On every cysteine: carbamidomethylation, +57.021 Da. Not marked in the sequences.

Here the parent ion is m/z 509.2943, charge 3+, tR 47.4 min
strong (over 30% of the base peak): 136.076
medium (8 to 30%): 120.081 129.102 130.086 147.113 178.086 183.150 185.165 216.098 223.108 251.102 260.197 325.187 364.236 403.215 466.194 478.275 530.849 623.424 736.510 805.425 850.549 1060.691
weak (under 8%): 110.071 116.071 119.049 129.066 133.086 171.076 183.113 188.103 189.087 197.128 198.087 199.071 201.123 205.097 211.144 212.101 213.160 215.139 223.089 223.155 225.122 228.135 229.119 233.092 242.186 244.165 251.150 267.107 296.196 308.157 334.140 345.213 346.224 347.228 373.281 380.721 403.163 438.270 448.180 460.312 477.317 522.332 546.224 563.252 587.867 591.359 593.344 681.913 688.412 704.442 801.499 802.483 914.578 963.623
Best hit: YSTNPLNLIHIIK
Match confidence: firm
Modifications: none
Calculated mass: 1524.8664 Da
Precursor error: -3.5 ppm
Intensity explained: 68%
Cleavages seen: 11 of 12
Protein match: Signal transducer and activator of transcription (NEZAVI_LOCUS1269, A0A9P0GXQ9)
Protein's organism: Nezara viridula
Residues the ladder does not order: I9-H10
Annotation:
mz,ion
110.071,imm(H)
129.102,y1-H2O
130.086,y1-NH3
136.076,imm(Y)
147.113,y1
171.076,int(ST-H2O)
183.150,int(PL-CO)
188.103,int(TN-CO)
189.087,int(ST)
198.087,int(TN-H2O)
211.144,int(PL)
212.101,int(NP)
216.098,int(TN)
223.108,a2
223.155,int(IH-CO)
228.135,int(LN)
233.092,b2-H2O
242.186,y2-H2O
251.102,b2
251.150,int(IH)
260.197,y2
325.187,int(NPL)
334.140,b3-H2O
364.236,int(LIH)
373.281,y3
438.270,int(PLNL)
448.180,b4-H2O
466.194,b4
477.317,int(LIHI)
478.275,int(NLIH)
522.332,y9-NH3(2+)
530.849,y9(2+)
546.224,b5-NH3
563.252,b5
587.867,y10(2+)
623.424,y5
681.913,y12(2+)
688.412,int(PLNLIH)
736.510,y6
850.549,y7
963.623,y8
1060.691,y9

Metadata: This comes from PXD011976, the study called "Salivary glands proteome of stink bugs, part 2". Species sampled: Nezara viridula. Conditions of this sample: material: salivary glands; sex and stage: mature female; extract: soluble protein extract, trypsin digest. The protease used was trypsin. Mass spectrometer used: Q Exactive Plus.